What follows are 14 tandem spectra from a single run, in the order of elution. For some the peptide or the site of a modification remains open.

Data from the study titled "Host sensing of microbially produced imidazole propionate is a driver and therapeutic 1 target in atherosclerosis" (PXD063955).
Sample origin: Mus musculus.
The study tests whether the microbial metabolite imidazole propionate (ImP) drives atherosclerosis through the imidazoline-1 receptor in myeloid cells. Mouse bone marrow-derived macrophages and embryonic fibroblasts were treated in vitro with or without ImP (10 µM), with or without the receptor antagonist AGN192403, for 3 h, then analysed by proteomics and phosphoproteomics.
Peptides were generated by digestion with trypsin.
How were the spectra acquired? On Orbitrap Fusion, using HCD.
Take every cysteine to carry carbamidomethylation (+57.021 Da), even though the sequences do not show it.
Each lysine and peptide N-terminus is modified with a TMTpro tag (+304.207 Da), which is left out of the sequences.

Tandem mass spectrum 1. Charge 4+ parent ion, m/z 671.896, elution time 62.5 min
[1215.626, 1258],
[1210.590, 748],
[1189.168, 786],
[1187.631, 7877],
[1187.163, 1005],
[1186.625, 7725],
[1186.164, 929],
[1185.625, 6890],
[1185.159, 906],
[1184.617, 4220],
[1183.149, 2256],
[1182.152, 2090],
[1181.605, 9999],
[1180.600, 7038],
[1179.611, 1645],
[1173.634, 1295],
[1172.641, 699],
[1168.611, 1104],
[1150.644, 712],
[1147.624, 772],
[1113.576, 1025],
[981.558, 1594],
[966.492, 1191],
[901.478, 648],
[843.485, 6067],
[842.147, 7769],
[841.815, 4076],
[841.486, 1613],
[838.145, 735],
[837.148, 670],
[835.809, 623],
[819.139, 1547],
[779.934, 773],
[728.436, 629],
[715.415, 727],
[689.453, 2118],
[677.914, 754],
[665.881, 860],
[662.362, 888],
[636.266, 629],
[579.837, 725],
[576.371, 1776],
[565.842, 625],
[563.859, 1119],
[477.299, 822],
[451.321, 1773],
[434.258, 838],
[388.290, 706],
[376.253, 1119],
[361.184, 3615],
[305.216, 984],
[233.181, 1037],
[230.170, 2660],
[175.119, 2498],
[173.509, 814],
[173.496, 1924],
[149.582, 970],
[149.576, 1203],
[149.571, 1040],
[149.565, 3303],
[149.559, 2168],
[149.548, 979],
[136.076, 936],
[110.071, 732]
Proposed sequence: EKYEATVEENKK - 90%
Share of listed intensity explained: 8%
Bonds covered: 8 of 11
From protein: c-Myc-binding protein (Mycbp, Q9EQS3)
Identified fragments: imm(Y) 136.076, intact tag 305.216, b1+ 434.258, y1+ 451.321, y4++ 563.859, b4++ 579.837, b6++ 665.881, y6++ 677.914, b7++ 715.415, y7++ 728.436, b8++ 779.934, b10++ 901.478

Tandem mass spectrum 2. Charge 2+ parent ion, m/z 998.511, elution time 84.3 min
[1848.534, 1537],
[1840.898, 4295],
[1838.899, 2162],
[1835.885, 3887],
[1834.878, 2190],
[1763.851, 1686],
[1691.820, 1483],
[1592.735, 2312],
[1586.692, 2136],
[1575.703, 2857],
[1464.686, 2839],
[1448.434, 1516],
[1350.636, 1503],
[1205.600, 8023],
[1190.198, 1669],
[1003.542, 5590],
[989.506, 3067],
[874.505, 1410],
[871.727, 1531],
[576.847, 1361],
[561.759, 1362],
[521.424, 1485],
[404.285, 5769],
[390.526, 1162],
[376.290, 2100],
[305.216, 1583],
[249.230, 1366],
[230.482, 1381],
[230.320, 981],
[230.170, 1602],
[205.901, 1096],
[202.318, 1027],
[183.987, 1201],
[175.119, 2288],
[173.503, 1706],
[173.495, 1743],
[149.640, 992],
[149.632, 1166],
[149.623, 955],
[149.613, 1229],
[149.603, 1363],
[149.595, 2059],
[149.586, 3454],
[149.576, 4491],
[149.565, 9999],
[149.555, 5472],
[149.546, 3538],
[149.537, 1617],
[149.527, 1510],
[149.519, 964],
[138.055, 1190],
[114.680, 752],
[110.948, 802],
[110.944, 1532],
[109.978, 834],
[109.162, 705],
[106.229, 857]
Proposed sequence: VQGSDSDEEVVVATTR - 90%
Share of listed intensity explained: 31%
Bonds covered: 7 of 15
From protein: Valine--tRNA ligase (Vars1, Q9Z1Q9)
Identified fragments: y1+ 175.119, intact tag 305.216, a1+ 376.290, b1+ 404.285, y8+ 874.505, prec-H2O++ 989.506, y9+ 1003.542, y11+ 1205.600, b10+ 1350.636, y14+ 1464.686, y15-NH3+ 1575.703, y15+ 1592.735

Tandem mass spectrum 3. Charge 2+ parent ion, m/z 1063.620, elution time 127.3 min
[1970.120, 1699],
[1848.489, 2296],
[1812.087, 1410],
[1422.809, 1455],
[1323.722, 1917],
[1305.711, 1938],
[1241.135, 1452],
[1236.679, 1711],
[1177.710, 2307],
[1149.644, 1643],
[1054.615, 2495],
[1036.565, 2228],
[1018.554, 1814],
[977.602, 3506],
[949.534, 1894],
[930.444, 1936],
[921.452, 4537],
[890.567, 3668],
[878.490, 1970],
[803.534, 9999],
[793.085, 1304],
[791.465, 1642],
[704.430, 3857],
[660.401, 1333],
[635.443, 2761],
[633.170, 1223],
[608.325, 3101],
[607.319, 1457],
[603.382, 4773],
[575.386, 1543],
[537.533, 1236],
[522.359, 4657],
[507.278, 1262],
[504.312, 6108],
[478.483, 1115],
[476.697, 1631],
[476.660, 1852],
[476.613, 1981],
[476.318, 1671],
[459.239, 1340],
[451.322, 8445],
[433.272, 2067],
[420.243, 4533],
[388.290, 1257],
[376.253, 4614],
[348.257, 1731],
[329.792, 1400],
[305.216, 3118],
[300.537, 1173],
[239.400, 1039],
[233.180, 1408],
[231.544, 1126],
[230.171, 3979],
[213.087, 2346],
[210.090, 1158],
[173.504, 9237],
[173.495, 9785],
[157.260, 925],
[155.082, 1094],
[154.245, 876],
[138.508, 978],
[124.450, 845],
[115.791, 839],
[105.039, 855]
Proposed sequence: AGAVTSSASLSSPALAK - 99%
Share of listed intensity explained: 53%
Bonds covered: 15 of 16
From protein: Treacle protein (Tcof1, O08784)
Identified fragments: intact tag 305.216, a1+ 348.257, b1+ 376.253, b2+ 433.272, y1+ 451.322, a3+ 476.318, b3+ 504.312, y2+ 522.359, a4+ 575.386, b4+ 603.382, y3+ 635.443, b5+ 704.430, b6+ 791.465, y5+ 803.534, b7+ 878.490, y6+ 890.567, b8+ 949.534, y7+ 977.602, b9-H2O+ 1018.554, b9+ 1036.565, prec-H2O++ 1054.615, b10+ 1149.644, y9+ 1177.710, b11+ 1236.679, b12-H2O+ 1305.711, b12+ 1323.722, y12+ 1422.809

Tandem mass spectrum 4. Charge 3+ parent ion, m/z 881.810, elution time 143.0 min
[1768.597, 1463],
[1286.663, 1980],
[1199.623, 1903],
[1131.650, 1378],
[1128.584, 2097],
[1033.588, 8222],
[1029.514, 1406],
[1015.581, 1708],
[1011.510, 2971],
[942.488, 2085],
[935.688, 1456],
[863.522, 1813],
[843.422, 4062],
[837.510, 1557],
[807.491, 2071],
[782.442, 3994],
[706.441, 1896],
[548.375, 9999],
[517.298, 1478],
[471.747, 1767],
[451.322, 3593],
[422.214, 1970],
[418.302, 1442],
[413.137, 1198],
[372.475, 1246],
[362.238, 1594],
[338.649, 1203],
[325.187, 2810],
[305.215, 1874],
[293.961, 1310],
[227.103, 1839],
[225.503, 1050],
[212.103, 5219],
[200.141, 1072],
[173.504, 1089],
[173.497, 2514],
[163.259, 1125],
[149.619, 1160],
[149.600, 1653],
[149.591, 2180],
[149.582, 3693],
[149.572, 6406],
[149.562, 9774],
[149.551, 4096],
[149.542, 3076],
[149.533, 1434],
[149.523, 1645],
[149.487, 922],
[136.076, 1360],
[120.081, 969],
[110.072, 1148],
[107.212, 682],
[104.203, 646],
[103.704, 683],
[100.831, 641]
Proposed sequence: GPPGDDVSVASPNIPETGTPK - 99%
Share of listed intensity explained: 40%
Bonds covered: 12 of 20
From protein: HBS1-like protein (Hbs1l, Q69ZS7)
Identified fragments: intact tag 305.215, internal PNI 325.187, b1+ 362.238, y1+ 451.322, y7++ 517.298, y2+ 548.375, y4+ 706.441, y5+ 807.491, b6+ 843.422, b7+ 942.488, b8-H2O+ 1011.510, y7-H2O+ 1015.581, b8+ 1029.514, y7+ 1033.588, b9+ 1128.584, b10+ 1199.623, b11+ 1286.663

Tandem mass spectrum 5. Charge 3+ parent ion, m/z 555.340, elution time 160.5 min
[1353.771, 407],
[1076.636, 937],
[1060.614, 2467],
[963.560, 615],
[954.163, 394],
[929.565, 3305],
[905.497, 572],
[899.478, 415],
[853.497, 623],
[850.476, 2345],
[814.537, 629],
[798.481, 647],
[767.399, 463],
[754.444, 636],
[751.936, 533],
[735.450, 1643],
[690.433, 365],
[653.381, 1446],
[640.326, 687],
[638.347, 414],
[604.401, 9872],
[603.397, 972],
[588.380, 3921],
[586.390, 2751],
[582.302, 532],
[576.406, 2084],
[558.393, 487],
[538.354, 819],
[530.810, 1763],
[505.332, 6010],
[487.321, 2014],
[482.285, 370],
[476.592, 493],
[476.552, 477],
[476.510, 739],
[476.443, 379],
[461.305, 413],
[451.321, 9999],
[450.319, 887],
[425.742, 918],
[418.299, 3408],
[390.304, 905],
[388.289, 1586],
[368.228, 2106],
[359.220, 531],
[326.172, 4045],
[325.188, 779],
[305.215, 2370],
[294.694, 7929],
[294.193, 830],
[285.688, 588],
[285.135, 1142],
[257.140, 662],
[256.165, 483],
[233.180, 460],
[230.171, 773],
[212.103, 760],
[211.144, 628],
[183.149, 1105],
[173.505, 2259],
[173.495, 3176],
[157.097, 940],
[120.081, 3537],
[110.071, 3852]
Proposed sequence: ISVPIDFHK - 99%
Share of listed intensity explained: 76%
Bonds covered: 8 of 8
From protein: DNA primase small subunit (Prim1, P20664)
Identified fragments: imm(H) 110.071, imm(F) 120.081, internal PI-CO 183.149, internal PI 211.144, internal FH-CO 257.140, internal FH 285.135, y2++ 294.694, intact tag 305.215, internal PID 326.172, y3++ 368.228, a1+ 390.304, b1+ 418.299, y4++ 425.742, y1+ 451.321, y5++ 482.285, b2-H2O+ 487.321, b2+ 505.332, y6++ 530.810, a3+ 576.406, b3-H2O+ 586.390, y2+ 588.380, b3+ 604.401, y3+ 735.450, b5+ 814.537, y4+ 850.476, b6+ 929.565, y5+ 963.560, y6+ 1060.614, b7+ 1076.636

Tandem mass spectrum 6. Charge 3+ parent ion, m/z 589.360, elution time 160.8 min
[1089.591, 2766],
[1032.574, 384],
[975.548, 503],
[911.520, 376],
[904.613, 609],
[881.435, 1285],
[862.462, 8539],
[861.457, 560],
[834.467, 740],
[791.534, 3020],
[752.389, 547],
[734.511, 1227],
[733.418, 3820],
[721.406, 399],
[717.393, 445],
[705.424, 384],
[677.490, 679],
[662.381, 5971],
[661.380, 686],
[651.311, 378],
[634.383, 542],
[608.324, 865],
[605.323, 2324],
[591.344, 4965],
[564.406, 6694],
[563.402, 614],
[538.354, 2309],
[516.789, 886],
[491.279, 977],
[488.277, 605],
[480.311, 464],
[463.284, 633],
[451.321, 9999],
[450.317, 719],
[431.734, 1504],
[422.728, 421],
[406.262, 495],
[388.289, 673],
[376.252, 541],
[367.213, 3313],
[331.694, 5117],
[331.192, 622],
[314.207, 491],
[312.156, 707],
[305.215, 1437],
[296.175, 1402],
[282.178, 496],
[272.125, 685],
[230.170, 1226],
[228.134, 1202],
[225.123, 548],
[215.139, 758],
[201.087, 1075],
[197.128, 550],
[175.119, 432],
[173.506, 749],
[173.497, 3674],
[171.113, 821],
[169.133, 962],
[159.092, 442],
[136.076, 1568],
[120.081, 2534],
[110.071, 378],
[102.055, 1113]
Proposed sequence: TGQAAELGGLLK - 99%
Share of listed intensity explained: 57%
Bonds covered: 11 of 11
From protein: 26S proteasome non-ATPase regulatory subunit 11 (Psmd11, Q8BG32)
Identified fragments: imm(E) 102.055, internal LG 171.113, internal AE 201.087, internal LGG 228.134, internal AAE 272.125, intact tag 305.215, b1+ 406.262, y1+ 451.321, b2+ 463.284, y2+ 564.406, b3+ 591.344, a4+ 634.383, b4+ 662.381, y3+ 677.490, a5+ 705.424, b5+ 733.418, y4+ 734.511, y5+ 791.534, a6+ 834.467, b6+ 862.462, y6+ 904.613, b7+ 975.548, b8+ 1032.574, b9+ 1089.591

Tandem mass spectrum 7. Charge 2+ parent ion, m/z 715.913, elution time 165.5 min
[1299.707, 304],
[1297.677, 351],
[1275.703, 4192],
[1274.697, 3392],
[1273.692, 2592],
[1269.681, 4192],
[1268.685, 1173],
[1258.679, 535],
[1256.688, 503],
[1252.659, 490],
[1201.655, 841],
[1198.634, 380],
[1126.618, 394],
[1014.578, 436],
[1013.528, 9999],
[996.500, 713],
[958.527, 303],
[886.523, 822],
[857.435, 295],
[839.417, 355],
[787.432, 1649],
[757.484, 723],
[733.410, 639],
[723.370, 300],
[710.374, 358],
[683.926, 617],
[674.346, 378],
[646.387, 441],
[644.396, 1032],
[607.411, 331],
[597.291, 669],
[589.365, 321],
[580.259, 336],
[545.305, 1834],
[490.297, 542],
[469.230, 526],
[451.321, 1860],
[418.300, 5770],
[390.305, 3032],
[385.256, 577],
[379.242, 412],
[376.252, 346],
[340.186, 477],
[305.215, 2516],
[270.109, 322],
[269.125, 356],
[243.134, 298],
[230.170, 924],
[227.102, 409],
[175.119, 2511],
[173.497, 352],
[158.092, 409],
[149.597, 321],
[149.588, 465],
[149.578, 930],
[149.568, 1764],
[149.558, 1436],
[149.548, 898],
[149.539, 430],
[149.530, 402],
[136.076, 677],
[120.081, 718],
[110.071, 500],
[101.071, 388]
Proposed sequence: IPELEQLER - 99%
Share of listed intensity explained: 48%
Bonds covered: 6 of 8
From protein: U3 small nucleolar RNA-associated protein 6 homolog (Utp6, Q8VCY6)
Identified fragments: imm(Q) 101.071, y1-NH3+ 158.092, y1+ 175.119, internal PE 227.102, internal EL 243.134, intact tag 305.215, internal PEL 340.186, a1+ 390.305, b1+ 418.300, internal PELE 469.230, y4+ 545.305, internal PELEQ 597.291, b3+ 644.396, y5+ 674.346, internal PELEQL 710.374, b4+ 757.484, y6+ 787.432, b5+ 886.523, y8-NH3+ 996.500, y8+ 1013.528, b6+ 1014.578

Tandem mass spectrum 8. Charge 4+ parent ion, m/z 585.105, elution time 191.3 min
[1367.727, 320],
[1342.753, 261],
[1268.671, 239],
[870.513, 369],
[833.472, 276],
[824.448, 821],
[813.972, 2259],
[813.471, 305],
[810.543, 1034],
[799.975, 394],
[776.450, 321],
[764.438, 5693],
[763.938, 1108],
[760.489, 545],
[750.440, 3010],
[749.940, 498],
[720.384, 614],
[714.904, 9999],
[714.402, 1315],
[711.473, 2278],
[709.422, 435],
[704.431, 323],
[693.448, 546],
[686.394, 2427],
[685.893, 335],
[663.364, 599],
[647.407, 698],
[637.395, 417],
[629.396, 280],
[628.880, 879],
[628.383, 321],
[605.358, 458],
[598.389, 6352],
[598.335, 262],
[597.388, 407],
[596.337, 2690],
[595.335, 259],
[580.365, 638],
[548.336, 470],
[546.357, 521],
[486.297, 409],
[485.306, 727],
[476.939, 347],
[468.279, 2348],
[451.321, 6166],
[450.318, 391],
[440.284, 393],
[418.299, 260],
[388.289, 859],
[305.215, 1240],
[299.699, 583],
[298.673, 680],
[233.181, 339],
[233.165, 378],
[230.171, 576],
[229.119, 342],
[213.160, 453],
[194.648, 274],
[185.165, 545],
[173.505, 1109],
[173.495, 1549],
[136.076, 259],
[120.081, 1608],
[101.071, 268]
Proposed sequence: YQLDKDGVVLFK - 99%
Share of listed intensity explained: 71%
Bonds covered: 11 of 11
From protein: Protein disulfide-isomerase (P4hb, P09103)
Identified fragments: imm(Q) 101.071, imm(F) 120.081, imm(Y) 136.076, internal VL-CO 185.165, internal VL 213.160, internal LD 229.119, y2++ 299.699, intact tag 305.215, a1+ 440.284, y1+ 451.321, b1+ 468.279, internal DK 548.336, b2+ 596.337, y2+ 598.389, internal KDG 605.358, b5++ 628.880, internal DKD 663.364, b6++ 686.394, internal KDGV 704.431, b3+ 709.422, y3+ 711.473, b7++ 714.904, internal DKDG 720.384, b8++ 764.438, internal LDKD 776.450, y4+ 810.543, b9++ 813.972, b4+ 824.448, b10++ 870.513

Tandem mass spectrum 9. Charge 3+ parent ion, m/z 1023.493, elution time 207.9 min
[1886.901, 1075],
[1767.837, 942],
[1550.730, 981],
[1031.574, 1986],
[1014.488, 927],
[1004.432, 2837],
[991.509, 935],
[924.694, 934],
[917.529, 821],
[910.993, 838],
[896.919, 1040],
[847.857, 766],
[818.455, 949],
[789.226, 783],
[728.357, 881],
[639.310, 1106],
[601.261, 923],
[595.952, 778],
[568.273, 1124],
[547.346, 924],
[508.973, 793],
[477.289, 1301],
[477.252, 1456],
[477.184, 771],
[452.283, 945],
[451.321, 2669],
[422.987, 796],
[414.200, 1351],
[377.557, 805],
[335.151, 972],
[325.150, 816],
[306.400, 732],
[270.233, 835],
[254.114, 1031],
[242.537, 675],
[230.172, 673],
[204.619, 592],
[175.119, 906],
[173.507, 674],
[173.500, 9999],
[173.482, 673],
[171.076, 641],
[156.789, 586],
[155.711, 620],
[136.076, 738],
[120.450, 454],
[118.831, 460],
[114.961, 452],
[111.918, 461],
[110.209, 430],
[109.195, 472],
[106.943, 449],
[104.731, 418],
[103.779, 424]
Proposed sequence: IEVGDVNPSQTQYISEPSLCPDCR - 90%
Share of listed intensity explained: 18%
Bonds covered: 7 of 23
From protein: Ubiquitin carboxyl-terminal hydrolase 48 (Usp48, Q3V0C5)
Identified fragments: imm(Y) 136.076, y1+ 175.119, y2+ 335.151, b2+ 547.346, b5+ 818.455, b6+ 917.529, y8+ 1004.432, b7+ 1031.574

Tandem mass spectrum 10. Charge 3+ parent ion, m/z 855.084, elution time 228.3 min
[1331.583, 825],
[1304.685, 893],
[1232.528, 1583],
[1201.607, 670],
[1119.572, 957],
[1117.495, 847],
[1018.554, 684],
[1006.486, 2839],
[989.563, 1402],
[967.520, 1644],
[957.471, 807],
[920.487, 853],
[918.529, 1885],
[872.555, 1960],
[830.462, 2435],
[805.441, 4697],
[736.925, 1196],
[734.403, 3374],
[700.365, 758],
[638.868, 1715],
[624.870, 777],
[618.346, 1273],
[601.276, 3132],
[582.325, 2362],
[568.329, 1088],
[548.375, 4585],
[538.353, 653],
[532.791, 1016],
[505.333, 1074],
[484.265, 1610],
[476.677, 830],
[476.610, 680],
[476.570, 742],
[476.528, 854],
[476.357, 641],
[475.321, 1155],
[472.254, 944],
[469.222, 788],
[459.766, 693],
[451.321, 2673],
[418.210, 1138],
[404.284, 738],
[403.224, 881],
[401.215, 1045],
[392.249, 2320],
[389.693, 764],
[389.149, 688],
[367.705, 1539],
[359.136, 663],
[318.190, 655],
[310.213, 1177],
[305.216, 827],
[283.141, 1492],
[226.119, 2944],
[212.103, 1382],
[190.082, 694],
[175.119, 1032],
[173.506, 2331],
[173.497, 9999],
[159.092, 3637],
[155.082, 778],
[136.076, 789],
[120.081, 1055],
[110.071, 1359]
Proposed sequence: SPECLDLLVDCGAEVEAPER - 99%
Share of listed intensity explained: 16%
Bonds covered: 12 of 19
From protein: Nuclear factor NF-kappa-B p100 subunit (Nfkb2, Q9WTK5)
Identified fragments: y1+ 175.119, intact tag 305.216, b1+ 392.249, y3+ 401.215, y4+ 472.254, b3+ 618.346, y6+ 700.365, y9+ 957.471, b6+ 1006.486, y10+ 1117.495, b7+ 1119.572, y11+ 1232.528, y12+ 1331.583

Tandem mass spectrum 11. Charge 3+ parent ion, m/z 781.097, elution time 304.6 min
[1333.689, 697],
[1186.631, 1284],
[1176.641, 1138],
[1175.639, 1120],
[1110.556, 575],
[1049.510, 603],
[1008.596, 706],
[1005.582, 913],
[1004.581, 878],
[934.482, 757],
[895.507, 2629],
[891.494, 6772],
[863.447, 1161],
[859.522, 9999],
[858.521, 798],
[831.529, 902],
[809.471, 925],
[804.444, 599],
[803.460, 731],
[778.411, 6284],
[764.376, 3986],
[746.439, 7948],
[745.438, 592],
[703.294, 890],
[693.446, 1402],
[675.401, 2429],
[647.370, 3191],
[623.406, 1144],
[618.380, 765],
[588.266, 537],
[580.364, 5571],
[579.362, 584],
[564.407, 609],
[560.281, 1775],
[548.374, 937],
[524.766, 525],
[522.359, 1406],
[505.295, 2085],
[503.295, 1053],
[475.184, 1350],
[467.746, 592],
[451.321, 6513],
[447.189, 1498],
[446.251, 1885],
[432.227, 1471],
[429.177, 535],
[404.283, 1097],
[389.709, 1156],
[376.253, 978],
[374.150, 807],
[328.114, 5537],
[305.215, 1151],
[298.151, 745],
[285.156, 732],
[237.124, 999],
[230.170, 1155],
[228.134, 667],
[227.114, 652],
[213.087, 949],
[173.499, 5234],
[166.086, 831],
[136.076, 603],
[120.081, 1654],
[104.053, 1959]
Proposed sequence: AELGALPDDFIDSLEK - 99%
Share of listed intensity explained: 47%
Bonds covered: 12 of 15
From protein: Neurolysin, mitochondrial (Nln, Q91YP2)
Identified fragments: imm(F) 120.081, intact tag 305.215, internal PDD 328.114, b1+ 376.253, y1+ 451.321, internal PDDF 475.184, b2+ 505.295, y2+ 580.364, internal PDDFI 588.266, b3+ 618.380, b4+ 675.401, y3+ 693.446, internal PDDFID 703.294, b5+ 746.439, a6+ 831.529, b6+ 859.522, y5+ 895.507, y6+ 1008.596, b9+ 1186.631, b10+ 1333.689

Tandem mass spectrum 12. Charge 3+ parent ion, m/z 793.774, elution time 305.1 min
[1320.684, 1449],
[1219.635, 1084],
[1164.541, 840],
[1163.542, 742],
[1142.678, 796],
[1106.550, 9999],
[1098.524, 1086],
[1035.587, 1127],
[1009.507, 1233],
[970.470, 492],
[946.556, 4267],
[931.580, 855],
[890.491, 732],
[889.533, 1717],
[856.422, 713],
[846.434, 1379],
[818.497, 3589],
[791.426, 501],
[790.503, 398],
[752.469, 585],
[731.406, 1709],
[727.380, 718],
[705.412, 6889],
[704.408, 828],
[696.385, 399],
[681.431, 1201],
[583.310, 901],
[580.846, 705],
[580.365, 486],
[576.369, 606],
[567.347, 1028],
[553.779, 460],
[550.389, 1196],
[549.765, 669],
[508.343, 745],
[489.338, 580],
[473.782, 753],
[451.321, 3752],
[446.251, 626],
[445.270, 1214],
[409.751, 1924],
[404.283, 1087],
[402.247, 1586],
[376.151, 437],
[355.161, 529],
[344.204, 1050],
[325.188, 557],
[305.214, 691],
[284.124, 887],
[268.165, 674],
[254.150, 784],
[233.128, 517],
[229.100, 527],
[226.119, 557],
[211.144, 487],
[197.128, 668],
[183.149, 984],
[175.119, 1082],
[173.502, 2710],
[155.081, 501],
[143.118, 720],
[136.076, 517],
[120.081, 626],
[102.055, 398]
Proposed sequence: ALSEIAGITLPYDTLDQVR - 99%
Share of listed intensity explained: 53%
Bonds covered: 14 of 18
From protein: NADH-ubiquinone oxidoreductase 75 kDa subunit, mitochondrial (Ndufs1, Q91VD9)
Identified fragments: imm(E) 102.055, imm(Y) 136.076, y1+ 175.119, internal LP-CO 183.149, internal LP 211.144, intact tag 305.214, internal PYD 376.151, y3+ 402.247, b2+ 489.338, y9++ 553.779, b3+ 576.369, b4+ 705.412, y6+ 731.406, a5+ 790.503, b5+ 818.497, y7+ 846.434, b6+ 889.533, b7+ 946.556, y8+ 1009.507, y9+ 1106.550, b9-H2O+ 1142.678, y10+ 1219.635, y11+ 1320.684

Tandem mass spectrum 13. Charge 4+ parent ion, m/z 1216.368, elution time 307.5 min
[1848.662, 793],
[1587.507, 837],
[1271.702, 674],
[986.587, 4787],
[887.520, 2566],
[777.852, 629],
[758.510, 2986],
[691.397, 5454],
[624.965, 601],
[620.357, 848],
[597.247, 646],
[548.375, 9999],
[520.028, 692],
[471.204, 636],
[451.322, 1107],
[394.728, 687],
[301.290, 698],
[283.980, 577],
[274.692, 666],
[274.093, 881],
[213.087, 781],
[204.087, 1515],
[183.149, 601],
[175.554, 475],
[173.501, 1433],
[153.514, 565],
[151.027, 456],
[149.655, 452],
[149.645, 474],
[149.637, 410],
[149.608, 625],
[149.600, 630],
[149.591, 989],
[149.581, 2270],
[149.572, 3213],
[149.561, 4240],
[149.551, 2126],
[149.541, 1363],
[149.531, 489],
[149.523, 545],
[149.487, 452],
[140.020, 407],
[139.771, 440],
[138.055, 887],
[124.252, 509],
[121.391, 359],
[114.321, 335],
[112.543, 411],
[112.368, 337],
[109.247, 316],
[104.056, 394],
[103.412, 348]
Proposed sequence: DTVAPVVPDLSSDIDTSNFDDLEEDKGDEETFPIPK - 60%
Identified fragments: internal PD 213.087, y2++ 274.692, y1+ 451.322, y2+ 548.375, b3+ 620.357, b4+ 691.397, y4+ 758.510, b6+ 887.520, b7+ 986.587

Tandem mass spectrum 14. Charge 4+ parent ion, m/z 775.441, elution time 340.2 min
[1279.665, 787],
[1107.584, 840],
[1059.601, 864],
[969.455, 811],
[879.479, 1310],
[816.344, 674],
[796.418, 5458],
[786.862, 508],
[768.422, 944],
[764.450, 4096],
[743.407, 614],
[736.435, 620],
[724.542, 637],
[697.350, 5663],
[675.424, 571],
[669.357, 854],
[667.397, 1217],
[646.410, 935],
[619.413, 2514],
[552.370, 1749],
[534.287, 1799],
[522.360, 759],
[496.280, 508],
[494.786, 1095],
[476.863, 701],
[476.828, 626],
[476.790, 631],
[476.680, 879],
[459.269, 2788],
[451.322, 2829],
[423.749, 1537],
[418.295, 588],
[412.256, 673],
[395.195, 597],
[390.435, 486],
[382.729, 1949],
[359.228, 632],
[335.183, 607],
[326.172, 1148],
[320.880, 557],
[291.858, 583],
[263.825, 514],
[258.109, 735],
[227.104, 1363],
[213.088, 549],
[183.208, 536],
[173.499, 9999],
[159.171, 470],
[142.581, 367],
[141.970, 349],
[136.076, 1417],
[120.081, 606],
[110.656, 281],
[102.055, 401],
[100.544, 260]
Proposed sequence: EVLAEAAAILEPVGLQEEAELPAK - 60%
Identified fragments: imm(E) 102.055, y1+ 451.322, y2+ 522.360, y3+ 619.413, b3+ 646.410, b8+ 1059.601